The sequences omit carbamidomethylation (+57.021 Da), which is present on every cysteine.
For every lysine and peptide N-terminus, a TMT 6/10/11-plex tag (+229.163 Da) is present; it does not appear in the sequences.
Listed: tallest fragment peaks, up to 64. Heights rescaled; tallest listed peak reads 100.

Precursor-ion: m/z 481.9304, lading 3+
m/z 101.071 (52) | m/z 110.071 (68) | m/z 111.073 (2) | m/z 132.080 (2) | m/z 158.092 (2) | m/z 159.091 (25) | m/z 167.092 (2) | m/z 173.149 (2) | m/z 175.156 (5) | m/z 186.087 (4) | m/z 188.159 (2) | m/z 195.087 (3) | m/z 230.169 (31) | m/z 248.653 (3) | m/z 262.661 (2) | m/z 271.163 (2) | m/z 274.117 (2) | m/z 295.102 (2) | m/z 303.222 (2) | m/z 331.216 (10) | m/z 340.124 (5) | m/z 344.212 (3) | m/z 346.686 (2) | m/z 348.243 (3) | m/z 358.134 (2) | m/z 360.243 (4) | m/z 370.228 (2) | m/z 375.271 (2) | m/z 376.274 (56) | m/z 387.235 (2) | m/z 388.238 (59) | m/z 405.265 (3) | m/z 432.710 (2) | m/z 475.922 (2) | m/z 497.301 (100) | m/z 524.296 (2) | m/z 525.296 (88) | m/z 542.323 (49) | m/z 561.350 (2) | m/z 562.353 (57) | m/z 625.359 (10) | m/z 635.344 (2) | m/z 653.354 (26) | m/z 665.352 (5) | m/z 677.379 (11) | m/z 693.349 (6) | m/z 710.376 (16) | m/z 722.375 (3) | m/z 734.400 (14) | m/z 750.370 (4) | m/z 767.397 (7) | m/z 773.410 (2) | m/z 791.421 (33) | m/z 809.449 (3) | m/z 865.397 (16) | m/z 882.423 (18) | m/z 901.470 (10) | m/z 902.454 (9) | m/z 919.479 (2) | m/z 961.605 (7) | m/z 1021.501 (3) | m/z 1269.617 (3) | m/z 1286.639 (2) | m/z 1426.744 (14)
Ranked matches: {"TGHQGGDWK": "99%"}
Mods: only the fixed ones
Formula: C58[13C]8H100N16[15N]2O18
Theoretical neutral mass: 1442.7672 Da
Intensity explained: 85%
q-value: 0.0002
From protein: Trypsin-containing gene product A (trypsin A, A0A1T4JH19)
Residues: 101-109
Organism: Nematostella vectensis
Neutral mass: 1442.769 Da
Order not fixed by the main ion series: none
Identified fragments: imm Q = 101.071; imm H = 110.071; internal QG-CO = 158.092; imm W = 159.091; internal GH-CO = 167.092; internal QG = 186.087; internal GH = 195.087; tag ion = 230.169; a1 = 303.222; b1 = 331.216; b5-H2O++ = 346.686; internal QGGD = 358.134; a2 = 360.243; b2-H2O = 370.228; y1 = 376.274; b2 = 388.238; b7-H2O++ = 432.710; p-H2O+++ = 475.922; a3 = 497.301; b3 = 525.296; y2 = 562.353; a4 = 625.359; b4-H2O = 635.344; b4 = 653.354; y3 = 677.379; b5-NH3 = 693.349; b5 = 710.376; y4 = 734.400; b6-NH3 = 750.370; b6 = 767.397; y5-H2O = 773.410; y5 = 791.421; b7-NH3 = 865.397; b7 = 882.423; y6-H2O = 901.470; y6-NH3 = 902.454; y6 = 919.479

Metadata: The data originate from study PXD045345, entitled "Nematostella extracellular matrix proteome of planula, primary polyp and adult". The sample material stems from Nematostella vectensis. Mesoglea decellularized with N-lauryl-sarcosinate and water washes; proteins solubilized in 1 M DTT at 90 °C, TCA precipitated, SP3 trypsin digestion, TMT10plex labelling pooled as TMT9plex, offline high pH RP fractionation, LC-MS/MS on Q Exactive. Experimental condition: material: decellularized mesoglea (extracellular matrix). Protease: trypsin. Instrument: Q Exactive.